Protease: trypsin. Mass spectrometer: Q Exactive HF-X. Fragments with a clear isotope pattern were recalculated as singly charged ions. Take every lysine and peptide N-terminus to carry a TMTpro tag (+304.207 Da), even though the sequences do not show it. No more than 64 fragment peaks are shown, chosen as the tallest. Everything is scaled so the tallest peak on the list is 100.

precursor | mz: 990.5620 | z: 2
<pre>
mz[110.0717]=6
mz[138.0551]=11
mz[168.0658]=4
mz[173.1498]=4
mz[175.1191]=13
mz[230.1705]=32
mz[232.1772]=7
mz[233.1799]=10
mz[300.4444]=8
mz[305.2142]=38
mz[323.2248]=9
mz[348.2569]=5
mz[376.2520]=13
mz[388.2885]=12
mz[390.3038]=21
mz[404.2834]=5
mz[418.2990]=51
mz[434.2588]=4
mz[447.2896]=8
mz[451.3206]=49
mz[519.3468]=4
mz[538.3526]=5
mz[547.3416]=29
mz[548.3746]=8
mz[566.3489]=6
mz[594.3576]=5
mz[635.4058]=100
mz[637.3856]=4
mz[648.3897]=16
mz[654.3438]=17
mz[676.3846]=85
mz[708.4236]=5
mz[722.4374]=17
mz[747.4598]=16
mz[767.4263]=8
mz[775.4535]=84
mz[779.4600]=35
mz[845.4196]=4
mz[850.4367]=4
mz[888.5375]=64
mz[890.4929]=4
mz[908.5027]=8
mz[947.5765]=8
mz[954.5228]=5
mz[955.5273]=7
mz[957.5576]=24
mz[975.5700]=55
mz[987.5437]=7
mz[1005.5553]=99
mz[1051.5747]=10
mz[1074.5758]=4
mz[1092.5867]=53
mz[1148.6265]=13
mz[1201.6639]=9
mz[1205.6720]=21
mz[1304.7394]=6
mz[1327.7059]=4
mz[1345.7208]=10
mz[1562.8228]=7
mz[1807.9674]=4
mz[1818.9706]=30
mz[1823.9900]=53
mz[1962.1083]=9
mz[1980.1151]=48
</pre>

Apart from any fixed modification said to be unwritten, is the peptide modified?
Negative.

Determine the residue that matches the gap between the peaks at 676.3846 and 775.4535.
The gap is 99.0689, which matches valine (V), residue mass 99.0684.

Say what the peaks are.
451.3206,y1 +K
538.3526,y2 +S
635.4058,y3 +P
722.4374,y4 +S
779.4600,y5 +G
908.5027,y6 +E
1005.5553,y7 +P
1092.5867,y8 +S
1205.6720,y9 +L
1304.7394,y10 +V
1562.8228,y12 +EE
418.2990,b1 +I
547.3416,b2 +E
676.3846,b3 +E
775.4535,b4 +V
888.5375,b5 +L
975.5700,b6 +S
1201.6639,b8 +PE
1345.7208,b10 +GS
890.4929,y6-H2O
987.5437,y7-H2O
1074.5758,y8-H2O
957.5576,b6-H2O
1327.7059,b10-H2O
390.3038,a1
519.3468,a2
648.3897,a3
747.4598,a4
947.5765,a6
1980.1151,p
305.2142,whole tag

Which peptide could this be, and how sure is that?
IEEVLSPEGSPSK [very strong]